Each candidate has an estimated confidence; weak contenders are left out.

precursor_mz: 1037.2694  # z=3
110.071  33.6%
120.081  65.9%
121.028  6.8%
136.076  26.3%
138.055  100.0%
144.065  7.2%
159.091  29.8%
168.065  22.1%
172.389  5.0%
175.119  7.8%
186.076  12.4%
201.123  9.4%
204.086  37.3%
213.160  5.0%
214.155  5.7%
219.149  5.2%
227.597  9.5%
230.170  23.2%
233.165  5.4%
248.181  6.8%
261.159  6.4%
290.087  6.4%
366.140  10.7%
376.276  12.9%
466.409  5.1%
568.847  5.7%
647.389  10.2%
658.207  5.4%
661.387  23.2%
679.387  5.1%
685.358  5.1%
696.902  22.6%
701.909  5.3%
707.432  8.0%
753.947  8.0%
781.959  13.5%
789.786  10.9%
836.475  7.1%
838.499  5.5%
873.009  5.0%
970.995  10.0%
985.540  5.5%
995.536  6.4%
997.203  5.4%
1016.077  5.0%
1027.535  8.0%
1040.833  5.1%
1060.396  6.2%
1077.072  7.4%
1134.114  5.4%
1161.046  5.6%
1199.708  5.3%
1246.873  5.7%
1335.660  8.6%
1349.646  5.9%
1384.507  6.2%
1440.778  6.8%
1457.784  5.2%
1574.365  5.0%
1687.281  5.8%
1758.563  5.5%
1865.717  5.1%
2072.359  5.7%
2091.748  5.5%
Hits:
#1 (tmt)-LK(tmt)GYTNWAIGLSVADLIESMLK(tmt) (0.90)
Chemical formula: C135[13C]12H240N29[15N]3O38S; Calculated mass: 3108.7866 Da; Intensity explained: 24%; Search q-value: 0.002; Protein match: L-lactate dehydrogenase B chain (Ldhb, P16125); Protein positions: 245-266; Organism: Mus musculus; Neutral mass: 3108.786 Da
Fragment annotation: 376.276: y1, 707.432: y4, 836.475: y5, 661.387: b7^2, 696.902: b8^2, 781.959: b10^2, 838.499: b11^2, 873.009: b12-H2O^2, 1016.077: b15-NH3^2, 136.076: Y immonium, 159.091: W immonium, 230.170: tag ion

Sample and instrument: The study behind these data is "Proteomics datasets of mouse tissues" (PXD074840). This sample is of Mus musculus origin. Conditions of this sample: strain: C57BL/6N; sex: male and female mixed in TMT set. Proteolysis was carried out with trypsin. How were the spectra acquired? On Orbitrap Exploris 240, using HCD.